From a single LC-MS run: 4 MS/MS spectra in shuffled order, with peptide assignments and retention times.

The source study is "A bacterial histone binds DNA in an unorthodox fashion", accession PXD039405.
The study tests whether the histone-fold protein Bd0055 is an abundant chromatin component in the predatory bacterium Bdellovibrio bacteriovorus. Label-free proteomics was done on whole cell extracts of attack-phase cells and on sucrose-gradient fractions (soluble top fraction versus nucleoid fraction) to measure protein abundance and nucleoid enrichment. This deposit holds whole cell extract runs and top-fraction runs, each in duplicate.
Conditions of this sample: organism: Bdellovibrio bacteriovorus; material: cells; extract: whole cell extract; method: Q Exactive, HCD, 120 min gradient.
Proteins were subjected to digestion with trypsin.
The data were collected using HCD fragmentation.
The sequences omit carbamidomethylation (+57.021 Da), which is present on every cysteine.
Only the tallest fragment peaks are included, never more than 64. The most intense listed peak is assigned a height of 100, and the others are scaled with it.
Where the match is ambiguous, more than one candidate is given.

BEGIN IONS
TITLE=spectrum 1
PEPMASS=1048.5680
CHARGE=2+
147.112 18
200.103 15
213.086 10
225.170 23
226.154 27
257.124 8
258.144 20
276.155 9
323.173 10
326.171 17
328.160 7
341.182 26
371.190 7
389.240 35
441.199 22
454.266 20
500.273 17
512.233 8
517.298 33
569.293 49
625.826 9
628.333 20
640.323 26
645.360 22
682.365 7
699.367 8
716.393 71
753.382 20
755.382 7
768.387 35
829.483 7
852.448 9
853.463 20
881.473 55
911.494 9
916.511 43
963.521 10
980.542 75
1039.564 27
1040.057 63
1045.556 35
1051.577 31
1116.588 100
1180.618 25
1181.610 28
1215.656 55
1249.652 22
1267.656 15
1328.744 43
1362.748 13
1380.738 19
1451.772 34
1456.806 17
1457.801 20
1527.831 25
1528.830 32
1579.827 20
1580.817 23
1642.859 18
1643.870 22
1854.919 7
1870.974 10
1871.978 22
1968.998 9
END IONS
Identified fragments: y1 147.112, internal AQ 200.103, internal PD 213.086, b2 226.154, internal QQ 257.124, y2-H2O 258.144, y2 276.155, b3-H2O 323.173, internal PDL 326.171, internal AQQ 328.160, b3 341.182, internal QLE 371.190, y3 389.240, internal PDLD 441.199, b4 454.266, y4-NH3 500.273, internal PDLDA 512.233, y4 517.298, b5 569.293, y5-NH3 628.333, b6 640.323, y5 645.360, b13-NH3++ 682.365, y6-NH3 699.367, y6 716.393, b7 768.387, y7 829.483, b8 881.473, y8 916.511, b9-NH3 963.521, b9 980.542, p-H2O++ 1039.564, p-NH3++ 1040.057, y9 1045.556, b10 1051.577, y10 1116.588, b11 1180.618, y11 1215.656, b12-H2O 1249.652, b12 1267.656, y12 1328.744, b13 1380.738, b14 1451.772, y13 1456.806, y13 isotope 1457.801, y14 1527.831, y14 isotope 1528.830, b15 1579.827, y15 1642.859, y15 isotope 1643.870, y17 1870.974, y17 isotope 1871.978
Matches: {"KPDLDAQLVAESIAQQLEK": "secure"}
tR = 127.1 min

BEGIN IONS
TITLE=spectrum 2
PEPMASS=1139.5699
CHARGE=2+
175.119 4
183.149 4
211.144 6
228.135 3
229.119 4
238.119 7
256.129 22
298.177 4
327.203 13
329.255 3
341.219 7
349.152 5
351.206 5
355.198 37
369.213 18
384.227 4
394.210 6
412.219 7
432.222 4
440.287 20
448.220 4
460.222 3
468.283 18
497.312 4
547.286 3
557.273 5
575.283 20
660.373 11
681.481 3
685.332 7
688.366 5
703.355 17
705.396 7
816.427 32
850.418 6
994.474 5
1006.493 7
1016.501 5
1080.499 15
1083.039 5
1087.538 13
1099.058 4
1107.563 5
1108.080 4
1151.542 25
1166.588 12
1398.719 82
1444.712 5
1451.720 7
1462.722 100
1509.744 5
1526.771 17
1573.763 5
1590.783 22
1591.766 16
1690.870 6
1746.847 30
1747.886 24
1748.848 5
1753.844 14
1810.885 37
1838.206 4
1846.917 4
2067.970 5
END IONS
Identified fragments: y1 175.119, a2 183.149, b2 211.144, internal AVG 228.135, internal PSA-H2O 238.119, internal PSA 256.129, b3 298.177, a4 341.219, internal GYQ 349.152, b4-H2O 351.206, internal PSAV 355.198, b4 369.213, internal PSAVG 412.219, y3 432.222, a5 440.287, internal VGYQ 448.220, b5 468.283, internal PSAVGY 575.283, a7 660.373, b7 688.366, b8 816.427, y7 850.418, y9-CH4SO 1016.501, y9 1080.499, y20++ 1083.039, y10-CH4SO 1087.538, y10 1151.542, y13-CH4SO 1398.719, y13-H2O 1444.712, y13 1462.722, y14-NH3 1573.763, y14 1590.783, y15 1753.844, y16 1810.885, b18 1846.917
Matches: {"IPSAVGYQPTLATEM(ox)GTLQER": "secure"}
tR = 102.5 min

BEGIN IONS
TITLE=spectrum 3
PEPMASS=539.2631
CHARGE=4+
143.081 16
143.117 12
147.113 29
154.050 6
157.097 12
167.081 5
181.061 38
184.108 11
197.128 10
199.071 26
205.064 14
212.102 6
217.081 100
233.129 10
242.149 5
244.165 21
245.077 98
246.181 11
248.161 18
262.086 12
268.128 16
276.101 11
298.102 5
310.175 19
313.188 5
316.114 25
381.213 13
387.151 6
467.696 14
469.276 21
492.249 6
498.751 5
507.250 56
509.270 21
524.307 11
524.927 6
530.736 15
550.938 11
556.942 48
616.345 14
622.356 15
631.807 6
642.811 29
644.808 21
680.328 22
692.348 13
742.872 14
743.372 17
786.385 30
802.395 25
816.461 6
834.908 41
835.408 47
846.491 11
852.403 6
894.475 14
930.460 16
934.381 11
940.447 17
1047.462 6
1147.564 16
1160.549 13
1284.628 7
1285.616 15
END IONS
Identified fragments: internal AA 143.081, y1 147.113, internal VP 197.128, a2 217.081, internal IQ 242.149, b2 245.077, b3-H2O 298.102, y2 310.175, internal IQA 313.188, b3 316.114, y3 381.213, b4 387.151, y4-NH3 492.249, y4 509.270, y14+++ 556.942, y5 622.356, y10++ 642.811, y11++ 692.348, y12++ 742.872, y12++ isotope 743.372, y13++ 786.385, y14++ 834.908, y14++ isotope 835.408, b9-H2O 852.403, y9 1147.564, y10 1284.628
Matches: {"DEAAVPSTVHCDHLIQAYK": "secure"}
tR = 75.6 min

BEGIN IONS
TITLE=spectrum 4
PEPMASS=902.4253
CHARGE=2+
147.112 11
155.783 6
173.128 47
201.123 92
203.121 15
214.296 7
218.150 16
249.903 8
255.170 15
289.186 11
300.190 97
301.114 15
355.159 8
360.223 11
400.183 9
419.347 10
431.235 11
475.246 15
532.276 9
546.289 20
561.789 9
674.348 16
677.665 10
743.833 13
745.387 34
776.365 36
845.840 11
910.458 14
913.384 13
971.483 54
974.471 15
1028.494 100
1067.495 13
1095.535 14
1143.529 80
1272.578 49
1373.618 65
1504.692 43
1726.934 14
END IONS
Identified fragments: y1 147.112, a2 173.128, b2 201.123, y2 218.150, y3 289.186, b3 300.190, internal GPEA 355.159, y4 360.223, internal EAQA 400.183, b4 431.235, y5 475.246, b5 532.276, y6 546.289, y7 674.348, y15-H2O++ 743.833, y8 745.387, b7 776.365, y10 971.483, y11 1028.494, y12 1143.529, y13 1272.578, y14 1373.618
Matches: {"SIVMTEDGPEAQADAAAK": "secure"}
tR = 81.1 min